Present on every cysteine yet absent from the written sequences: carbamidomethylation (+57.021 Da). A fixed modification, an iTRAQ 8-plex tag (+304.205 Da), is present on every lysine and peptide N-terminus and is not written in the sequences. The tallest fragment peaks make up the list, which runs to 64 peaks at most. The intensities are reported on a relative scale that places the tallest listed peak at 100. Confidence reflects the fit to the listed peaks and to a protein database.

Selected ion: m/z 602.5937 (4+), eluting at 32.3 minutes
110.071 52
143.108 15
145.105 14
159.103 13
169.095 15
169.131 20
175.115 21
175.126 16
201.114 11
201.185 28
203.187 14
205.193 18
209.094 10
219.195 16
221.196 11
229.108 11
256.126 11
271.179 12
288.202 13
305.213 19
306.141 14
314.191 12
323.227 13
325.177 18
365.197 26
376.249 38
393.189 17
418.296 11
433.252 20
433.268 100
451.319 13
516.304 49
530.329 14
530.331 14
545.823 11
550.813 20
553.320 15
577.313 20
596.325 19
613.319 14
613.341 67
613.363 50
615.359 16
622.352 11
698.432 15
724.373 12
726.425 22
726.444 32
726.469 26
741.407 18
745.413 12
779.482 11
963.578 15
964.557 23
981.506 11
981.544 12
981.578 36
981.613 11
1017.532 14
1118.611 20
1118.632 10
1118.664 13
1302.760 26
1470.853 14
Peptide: AGPPVPASHIAPAPVQPPMIR
Chance of being right: 0.99
Modified residues: only the fixed ones | Elemental formula: C103[13C]7H179N30[15N]O27S | Calculated mass: 2406.3513 Da | Mass error: -2.3 ppm | Intensity explained: 48% | Backbone bonds with an ion: 12 of 20 | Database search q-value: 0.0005 | Protein: ARID domain-containing protein (ARID1A, A0ABI8A5L4) | Protein positions: 1616-1636 | Species: Felis catus | Precursor neutral mass: 2406.346 Da
Ion assignments: 110.071: imm. H | 271.179: y2-NH3 | 288.202: y2 | 305.213: intact tag | 376.249: b1 | 393.189: int(PASH) | 433.268: b2 | 516.304: y4 | 530.329: b3 | 550.813: b9-H2O²⁺ | 553.320: y10²⁺ | 577.313: int(PASHIA) | 596.325: y5-NH3 | 613.341: y5 | 724.373: y6-NH3 | 726.444: b5 | 741.407: y6 | 963.578: b8-H2O | 981.578: b8 | 1118.632: b9 | 1302.760: b11 | 1470.853: b13

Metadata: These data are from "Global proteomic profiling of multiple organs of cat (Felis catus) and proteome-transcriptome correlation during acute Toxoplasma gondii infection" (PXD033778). The sample comes from Felis catus. Recorded for this sample: time: 7 days post-infection. Protease for the digest: trypsin. Which instrument? TripleTOF 5600.